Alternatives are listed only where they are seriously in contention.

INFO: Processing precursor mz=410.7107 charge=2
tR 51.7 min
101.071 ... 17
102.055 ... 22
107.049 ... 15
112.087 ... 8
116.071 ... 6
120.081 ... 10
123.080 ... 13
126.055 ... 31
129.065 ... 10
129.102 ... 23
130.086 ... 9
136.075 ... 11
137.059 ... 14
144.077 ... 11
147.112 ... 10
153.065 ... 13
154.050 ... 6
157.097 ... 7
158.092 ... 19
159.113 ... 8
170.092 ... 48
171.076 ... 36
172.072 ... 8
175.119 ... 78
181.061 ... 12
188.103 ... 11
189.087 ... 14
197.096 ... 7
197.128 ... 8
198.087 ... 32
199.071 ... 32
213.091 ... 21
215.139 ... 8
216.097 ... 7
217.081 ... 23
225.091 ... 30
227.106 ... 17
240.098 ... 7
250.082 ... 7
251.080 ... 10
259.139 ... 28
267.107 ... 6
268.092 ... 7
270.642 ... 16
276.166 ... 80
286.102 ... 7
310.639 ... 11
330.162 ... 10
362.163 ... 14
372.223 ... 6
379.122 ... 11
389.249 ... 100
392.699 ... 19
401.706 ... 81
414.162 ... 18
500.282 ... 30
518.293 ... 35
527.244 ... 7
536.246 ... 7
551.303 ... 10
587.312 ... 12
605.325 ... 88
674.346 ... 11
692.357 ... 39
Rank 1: QSSEITR (0.99)
Modified residues: none; Formula: C32H57N11O14; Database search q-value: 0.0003; Protein's organism: Homo sapiens; Residues whose order the peaks leave open: none
Marked peaks:
ion	m/z
a1	101.071
E immonium	102.055
R-NH3 immonium	112.087
y1-NH3	158.092
y1	175.119
a2	188.103
int SE-CO	189.087
int IT-H2O	197.128
b2-H2O	198.087
b2-NH3	199.071
int IT	215.139
b2	216.097
int SE	217.081
y2-NH3	259.139
y2	276.166
b3-NH3	286.102
y3-NH3	372.223
y3	389.249
precursor-H2O 2+	401.706
b4-H2O	414.162
y4-H2O	500.282
y4	518.293
b5-H2O	527.244
y5-H2O	587.312
y5	605.325
y6-H2O	674.346
y6	692.357

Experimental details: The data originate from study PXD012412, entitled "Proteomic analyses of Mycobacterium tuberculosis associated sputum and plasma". Organisms in this study: Mycobacterium tuberculosis and Homo sapiens. Sample conditions: material: blood plasma; extract: FASP tryptic digest. The protease here was trypsin. Instrument: Q Exactive (fragmentation by HCD).